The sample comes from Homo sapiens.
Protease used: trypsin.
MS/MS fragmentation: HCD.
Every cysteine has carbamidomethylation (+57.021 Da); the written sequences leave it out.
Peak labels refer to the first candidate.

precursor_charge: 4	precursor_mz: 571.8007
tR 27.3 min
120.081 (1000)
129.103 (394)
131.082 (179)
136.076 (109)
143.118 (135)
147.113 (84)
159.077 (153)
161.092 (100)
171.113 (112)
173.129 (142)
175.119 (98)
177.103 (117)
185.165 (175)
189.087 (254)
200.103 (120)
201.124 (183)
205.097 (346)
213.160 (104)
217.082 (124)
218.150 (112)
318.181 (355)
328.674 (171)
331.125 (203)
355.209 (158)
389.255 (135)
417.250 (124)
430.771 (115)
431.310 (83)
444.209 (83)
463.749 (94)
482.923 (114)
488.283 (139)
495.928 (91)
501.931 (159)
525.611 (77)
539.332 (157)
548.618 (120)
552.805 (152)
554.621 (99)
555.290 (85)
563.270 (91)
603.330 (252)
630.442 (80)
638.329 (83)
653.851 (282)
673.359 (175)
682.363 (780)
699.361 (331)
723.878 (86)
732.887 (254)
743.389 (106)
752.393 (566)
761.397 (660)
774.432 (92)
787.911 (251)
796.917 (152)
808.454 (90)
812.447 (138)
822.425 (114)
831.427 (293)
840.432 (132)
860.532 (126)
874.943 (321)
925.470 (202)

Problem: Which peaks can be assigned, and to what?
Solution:
120.081: F immonium
129.103: y1-H2O
131.082: int SA-CO
143.118: int GI-CO
147.113: y1
159.077: int SA
161.092: int TS-CO
171.113: int GI
173.129: int VT-CO
177.103: a2
185.165: int IV-CO
189.087: int TS
201.124: int VT
205.097: b2
213.160: int IV
217.082: int DT
318.181: b3
389.255: a4
417.250: b4
430.771: y7++
431.310: y3
488.283: y8++
552.805: y9++
603.330: y10++
630.442: y5
653.851: y11++
673.359: y12-H2O++
682.363: y12++
723.878: y13-H2O++
732.887: y13++
752.393: y14-H2O++
761.397: y14++
787.911: y15-H2O++
796.917: y15++
831.427: y16-H2O++
840.432: y16++
860.532: y7
874.943: y17-H2O++
925.470: y18-H2O++

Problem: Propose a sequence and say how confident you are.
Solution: FGIVTSSAGTGTTEDTEAKKRK (99%)

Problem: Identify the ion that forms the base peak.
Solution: That peak, m/z 120.081, is F immonium: the immonium ion of phenylalanine.

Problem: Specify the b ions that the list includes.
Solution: b2, b3 and b4.